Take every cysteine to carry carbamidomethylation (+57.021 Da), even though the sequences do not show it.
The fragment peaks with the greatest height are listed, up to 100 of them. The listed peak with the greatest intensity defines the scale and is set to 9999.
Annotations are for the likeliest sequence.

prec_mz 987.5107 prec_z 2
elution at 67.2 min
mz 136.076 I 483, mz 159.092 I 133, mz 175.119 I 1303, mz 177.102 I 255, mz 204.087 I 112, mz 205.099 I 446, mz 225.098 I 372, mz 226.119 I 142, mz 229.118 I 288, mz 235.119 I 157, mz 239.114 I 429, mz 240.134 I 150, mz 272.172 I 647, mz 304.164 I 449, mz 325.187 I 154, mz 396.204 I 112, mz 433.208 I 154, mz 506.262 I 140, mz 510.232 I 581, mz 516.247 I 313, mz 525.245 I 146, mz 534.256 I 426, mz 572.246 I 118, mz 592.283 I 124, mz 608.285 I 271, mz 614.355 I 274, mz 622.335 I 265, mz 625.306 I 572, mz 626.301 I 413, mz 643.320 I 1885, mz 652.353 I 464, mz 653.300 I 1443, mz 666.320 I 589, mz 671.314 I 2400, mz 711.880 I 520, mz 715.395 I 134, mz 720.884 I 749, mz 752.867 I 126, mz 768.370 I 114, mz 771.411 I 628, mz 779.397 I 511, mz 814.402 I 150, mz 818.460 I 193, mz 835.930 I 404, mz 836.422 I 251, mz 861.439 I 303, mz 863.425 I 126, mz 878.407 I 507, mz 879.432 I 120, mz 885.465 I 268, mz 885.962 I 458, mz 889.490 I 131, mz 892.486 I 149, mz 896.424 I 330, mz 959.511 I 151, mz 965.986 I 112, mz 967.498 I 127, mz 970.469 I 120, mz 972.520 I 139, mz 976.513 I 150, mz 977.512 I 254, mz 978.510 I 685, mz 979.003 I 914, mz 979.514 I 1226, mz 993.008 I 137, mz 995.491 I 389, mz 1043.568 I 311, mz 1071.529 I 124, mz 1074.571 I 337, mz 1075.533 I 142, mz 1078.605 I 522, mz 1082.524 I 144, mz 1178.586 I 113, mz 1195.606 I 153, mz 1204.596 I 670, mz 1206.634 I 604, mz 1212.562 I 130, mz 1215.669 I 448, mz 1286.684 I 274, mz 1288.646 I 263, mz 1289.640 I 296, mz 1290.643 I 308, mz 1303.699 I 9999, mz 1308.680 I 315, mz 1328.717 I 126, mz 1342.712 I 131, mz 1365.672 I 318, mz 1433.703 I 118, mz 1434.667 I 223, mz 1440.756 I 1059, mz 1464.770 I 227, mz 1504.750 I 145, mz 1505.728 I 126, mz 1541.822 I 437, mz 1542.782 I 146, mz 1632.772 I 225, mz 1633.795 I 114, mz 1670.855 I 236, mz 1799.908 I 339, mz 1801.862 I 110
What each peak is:
immonium Y 136.076
y1 175.119
a2 177.102
b2 205.099
internal PQ 226.119
internal VE 229.118
internal HP 235.119
internal TH 239.114
b3 304.164
internal PQV 325.187
b4 433.208
a5 506.262
y4 510.232
b5-18 516.247
b5 534.256
y5-17 592.283
a6 643.320
y12^2+ 652.353
b6-18 653.300
y6 666.320
b6 671.314
y13-18^2+ 711.880
y13^2+ 720.884
b7 768.370
y14^2+ 771.411
y7 779.397
y15^2+ 835.930
b8-18 878.407
y16^2+ 885.465
y16^2+ isotope 885.962
y8 892.486
b8 896.424
a9 967.498
precursor-18^2+ 978.510
precursor-17^2+ 979.003
y9 979.514
b9 995.491
y10 1078.605
b10 1082.524
b11-17 1178.586
b11 1195.606
y11 1206.634
y12-17 1286.684
y12 1303.699
b12 1308.680
y13 1440.756
b14 1464.770
b15-17 1504.750
y14 1541.822
y15 1670.855
b17 1799.908
Match: GFVETHPQVSILGVGYDR - 0.99
Modifications: none | Formula: C89H136N24O27 | Precursor mass error: +3.1 ppm | Explained intensity: 76% | Precursor neutral mass: 1973.007 Da

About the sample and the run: Sample organism: Nasonia vitripennis. Peptides were generated by digestion with trypsin. The mass spectrometer used for acquisition was Q Exactive HF.